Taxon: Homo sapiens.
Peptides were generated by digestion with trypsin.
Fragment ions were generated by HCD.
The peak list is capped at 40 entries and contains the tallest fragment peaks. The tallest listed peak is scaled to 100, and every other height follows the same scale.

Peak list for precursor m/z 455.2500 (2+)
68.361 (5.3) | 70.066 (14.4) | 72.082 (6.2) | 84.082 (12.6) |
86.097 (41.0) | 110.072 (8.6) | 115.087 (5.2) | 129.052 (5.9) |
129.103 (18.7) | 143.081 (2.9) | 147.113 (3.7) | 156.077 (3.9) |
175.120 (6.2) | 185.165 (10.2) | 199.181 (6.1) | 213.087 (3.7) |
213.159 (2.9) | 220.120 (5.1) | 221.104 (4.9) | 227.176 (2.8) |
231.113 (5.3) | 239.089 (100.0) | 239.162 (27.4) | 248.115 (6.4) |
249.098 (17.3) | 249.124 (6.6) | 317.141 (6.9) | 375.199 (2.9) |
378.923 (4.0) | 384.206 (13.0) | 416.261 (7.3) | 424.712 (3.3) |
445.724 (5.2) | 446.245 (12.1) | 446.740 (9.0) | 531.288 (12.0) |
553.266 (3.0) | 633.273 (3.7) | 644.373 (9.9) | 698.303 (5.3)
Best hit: QHIDAVAR
ID confidence: 99%
Modifications: none; Theoretical neutral mass: 908.4828 Da; Precursor error: +2.9 ppm; Species: Homo sapiens; Order taken from the database: Q1-H2, A5-A7
Fragment annotation: {"imm V": 72.082, "imm L/I": 86.097, "imm H": 110.072, "y1": 175.120, "b2-18": 248.115, "b2-17": 249.098, "y4": 416.261, "precursor-18(2+)": 446.245, "precursor-17(2+)": 446.740, "y5": 531.288, "y6": 644.373}